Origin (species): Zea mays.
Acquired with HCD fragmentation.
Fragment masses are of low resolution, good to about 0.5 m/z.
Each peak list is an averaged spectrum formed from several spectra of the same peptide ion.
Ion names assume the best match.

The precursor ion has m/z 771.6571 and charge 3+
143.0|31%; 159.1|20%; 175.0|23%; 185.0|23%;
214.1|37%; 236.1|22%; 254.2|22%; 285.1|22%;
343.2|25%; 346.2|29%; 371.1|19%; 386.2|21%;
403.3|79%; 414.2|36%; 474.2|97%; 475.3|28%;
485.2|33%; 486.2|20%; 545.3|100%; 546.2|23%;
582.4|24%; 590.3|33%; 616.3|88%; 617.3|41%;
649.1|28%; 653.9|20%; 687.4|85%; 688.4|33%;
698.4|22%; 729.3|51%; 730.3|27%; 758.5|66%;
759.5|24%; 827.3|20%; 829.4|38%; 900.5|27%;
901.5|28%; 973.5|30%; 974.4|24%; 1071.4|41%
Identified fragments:
  175.0 y1
  346.2 y4
  403.3 y5
  474.2 y6
  545.3 y7
  616.3 y8
  687.4 y9
  758.5 y10
  829.4 y11
  900.5 y12
  827.3 b7
  1071.4 b9
  214.1 y2-18
  386.2 y5-17
  485.2 b5-98
  973.5 b9-98
  698.4 b13-18^2 or b6
  729.3 b7-98 or b15-98^2
  159.1 imm(W)
  475.3 y6 isotope
  546.2 y7 isotope
  617.3 y8 isotope
  688.4 y9 isotope
  759.5 y10 isotope
Best match: GGDS(ph)WDEPFPSSAAAAAAAAGGGGR
Posterior probability: 65%
Lower-ranked matches: GGDSWDEPFPS(ph)SAAAAAAAAGGGGR (prob. 20%); GGDSWDEPFPSS(ph)AAAAAAAAGGGGR (prob. 15%)
Same sequence; the site is what is uncertain.